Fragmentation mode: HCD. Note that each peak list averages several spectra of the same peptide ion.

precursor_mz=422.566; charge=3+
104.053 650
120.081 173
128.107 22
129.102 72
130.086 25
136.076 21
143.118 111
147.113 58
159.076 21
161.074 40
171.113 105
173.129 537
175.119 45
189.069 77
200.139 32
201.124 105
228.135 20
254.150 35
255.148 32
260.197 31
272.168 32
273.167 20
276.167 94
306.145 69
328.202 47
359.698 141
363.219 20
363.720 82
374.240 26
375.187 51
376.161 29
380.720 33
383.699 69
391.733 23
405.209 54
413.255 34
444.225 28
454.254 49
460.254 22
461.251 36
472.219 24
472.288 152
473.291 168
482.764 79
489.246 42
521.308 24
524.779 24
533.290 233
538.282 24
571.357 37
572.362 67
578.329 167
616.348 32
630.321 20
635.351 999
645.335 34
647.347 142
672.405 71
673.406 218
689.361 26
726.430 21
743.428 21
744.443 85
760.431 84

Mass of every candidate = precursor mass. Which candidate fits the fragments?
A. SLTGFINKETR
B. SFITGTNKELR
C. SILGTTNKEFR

Answer: A (SLTGFINKETR).

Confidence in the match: 0.99
Interpreted peaks: 173.129 a2 | 120.081 Imm-F | 647.347 y5 | 201.124 b2 | 276.167 y2 | 760.431 y6 | 482.764 y8 2+ | 306.145 internal-TGF | 405.209 y3 | 454.254 y7 2+ | 175.119 y1 | 380.720 y6 2+ | 524.779 y9-NH3 2+ | 630.321 y5-NH3